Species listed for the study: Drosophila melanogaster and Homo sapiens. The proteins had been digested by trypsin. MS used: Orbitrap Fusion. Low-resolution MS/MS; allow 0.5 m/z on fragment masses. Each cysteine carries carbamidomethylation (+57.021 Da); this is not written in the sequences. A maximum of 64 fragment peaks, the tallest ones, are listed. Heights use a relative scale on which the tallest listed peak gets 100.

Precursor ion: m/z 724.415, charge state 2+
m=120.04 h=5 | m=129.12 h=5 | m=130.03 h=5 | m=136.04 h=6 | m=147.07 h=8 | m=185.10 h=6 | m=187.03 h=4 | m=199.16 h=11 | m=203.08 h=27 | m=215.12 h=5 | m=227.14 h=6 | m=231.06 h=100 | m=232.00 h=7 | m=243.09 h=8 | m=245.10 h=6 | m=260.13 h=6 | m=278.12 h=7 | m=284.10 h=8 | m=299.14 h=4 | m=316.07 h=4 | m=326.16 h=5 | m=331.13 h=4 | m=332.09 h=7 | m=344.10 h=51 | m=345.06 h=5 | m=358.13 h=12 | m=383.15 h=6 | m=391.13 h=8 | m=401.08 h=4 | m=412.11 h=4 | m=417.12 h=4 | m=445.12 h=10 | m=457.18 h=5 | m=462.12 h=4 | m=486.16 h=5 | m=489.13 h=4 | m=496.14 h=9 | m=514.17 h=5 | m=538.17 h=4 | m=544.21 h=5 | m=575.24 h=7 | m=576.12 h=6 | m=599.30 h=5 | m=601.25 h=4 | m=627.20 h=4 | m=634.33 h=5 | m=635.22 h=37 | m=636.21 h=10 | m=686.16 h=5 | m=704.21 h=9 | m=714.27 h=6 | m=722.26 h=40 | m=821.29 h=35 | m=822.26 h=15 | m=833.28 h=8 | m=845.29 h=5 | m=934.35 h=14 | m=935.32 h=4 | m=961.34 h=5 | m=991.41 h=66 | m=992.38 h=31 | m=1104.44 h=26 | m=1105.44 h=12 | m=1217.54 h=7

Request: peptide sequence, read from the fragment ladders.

In neutral form, the 2+ precursor at m/z 724.415 has a mass of 1446.815 Da.

y ladder as read from the C-terminus, with water plus a proton (19.018) as the base:
y1 147.07: +128.05 = K/Q
y2 278.12: +131.05 = M
y3 391.13: +113.01 = L/I
y4 538.17: +147.04 = F
y5 635.22: +97.05 = P
y6 722.26: +87.04 = S
y7 821.29: +99.03 = V
y8 934.35: +113.06 = L/I
y9 991.41: +57.06 = G
y10 1104.44: +113.03 = L/I
y11 1217.54: +113.10 = L/I
From the final y ion to the whole peptide (MH+): 230.28 = a gap (could be D + D, or E + T, or M + V, in either order)

b series, read from the N-terminus, beginning at a proton (1.007):
b2 231.06: +230.05 = a gap (could be D + D, or E + T, or M + V, in either order)
b3 344.10: +113.04 = L/I
b4 457.18: +113.08 = L/I
b5 514.17: +56.99 = G
b6 627.20: +113.03 = L/I

Combined: [gap 230.05]LLGLVSPFLM(K/Q). These steps give only the mass of each gap. Any L could be I.

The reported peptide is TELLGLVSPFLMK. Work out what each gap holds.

TE accounts for the 230.05 gap (calc. 230.090).
Calculated mass 1446.816 Da; observed 1446.815 Da.

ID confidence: 99%
Peaks accounted for: 120.04 (F immonium), 129.12 (y1-H2O), 130.03 (y1-NH3), 147.07 (y1), 203.08 (a2), 231.06 (b2), 260.13 (y2-H2O), 278.12 (y2), 316.07 (a3), 326.16 (b3-H2O), 344.10 (b3), 391.13 (y3), 457.18 (b4), 486.16 (a5), 496.14 (b5-H2O or y9(2+)), 514.17 (b5), 538.17 (y4), 599.30 (a6), 627.20 (b6), 635.22 (y5), 636.21 (y5+i), 704.21 (y6-H2O), 722.26 (y6), 821.29 (y7), 822.26 (y7+i), 934.35 (y8), 935.32 (y8+i), 991.41 (y9), 992.38 (y9+i), 1104.44 (y10), 1105.44 (y10+i), 1217.54 (y11)